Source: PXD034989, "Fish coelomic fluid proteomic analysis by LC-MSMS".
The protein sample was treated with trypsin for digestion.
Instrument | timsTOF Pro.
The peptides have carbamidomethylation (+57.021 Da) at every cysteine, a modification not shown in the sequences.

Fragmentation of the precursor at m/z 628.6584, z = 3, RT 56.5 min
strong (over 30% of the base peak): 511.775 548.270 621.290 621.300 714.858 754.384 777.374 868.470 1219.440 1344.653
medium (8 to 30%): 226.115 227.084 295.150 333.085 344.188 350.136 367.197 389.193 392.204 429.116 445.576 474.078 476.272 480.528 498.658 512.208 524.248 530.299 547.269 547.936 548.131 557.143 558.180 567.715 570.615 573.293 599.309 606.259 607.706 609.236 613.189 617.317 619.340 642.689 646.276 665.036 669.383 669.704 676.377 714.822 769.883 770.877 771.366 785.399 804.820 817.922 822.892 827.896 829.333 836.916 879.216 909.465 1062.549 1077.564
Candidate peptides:
1) TLLQNDHQSLLPDYAR: 0.90
Modifications: none; Elemental formula: C82H130N24O27; Precursor error: -0.2 ppm; Intensity explained: 8%; Cleavages seen: 4 of 15; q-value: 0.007; Precursor neutral mass: 1882.953 Da
Matched peaks: y4 = 524.248, y5 = 621.300, y12++ = 714.858, y13-H2O++ = 769.883, y9 = 1062.549